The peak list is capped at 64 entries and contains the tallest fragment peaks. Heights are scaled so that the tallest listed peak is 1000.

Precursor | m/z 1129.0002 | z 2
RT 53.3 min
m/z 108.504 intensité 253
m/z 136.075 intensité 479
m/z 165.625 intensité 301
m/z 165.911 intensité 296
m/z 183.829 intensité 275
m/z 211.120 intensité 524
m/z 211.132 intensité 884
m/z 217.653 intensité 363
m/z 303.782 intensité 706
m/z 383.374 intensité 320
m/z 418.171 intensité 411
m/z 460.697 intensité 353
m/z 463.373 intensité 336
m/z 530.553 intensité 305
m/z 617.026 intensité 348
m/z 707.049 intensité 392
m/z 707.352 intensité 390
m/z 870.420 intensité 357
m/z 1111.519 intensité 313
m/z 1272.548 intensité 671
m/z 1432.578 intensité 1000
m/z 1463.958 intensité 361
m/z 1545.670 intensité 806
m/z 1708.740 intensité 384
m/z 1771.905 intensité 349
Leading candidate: GYNTLYIC[Carbamidomethyl]GTDEYGTATETK
Conf.: 0.90
Modified residues: carbamidomethylation on C8
Chemical formula: C97H145N23O37S
Calculated mass: 2255.9892 Da
Share of listed intensity explained: 40%
Observed mass: 2255.986 Da
Order not shown by the fragments: G1-Y6, G9-E12, G14-T15, A16-K20
Labelled peaks: 707.352: y7 | 870.420: y8 | 1272.548: y12 | 1432.578: y13 | 1545.670: y14 | 1708.740: b15 | 418.171: b4-H2O | 136.075: Imm-Y

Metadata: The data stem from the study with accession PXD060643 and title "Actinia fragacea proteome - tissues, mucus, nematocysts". This sample is of Actinia fragacea origin. Recorded for this sample: material: nematocysts; extract: SDT buffer protein extract, trypsin digest. The proteins were cleaved with trypsin. The instrument in this experiment was Q Exactive HF.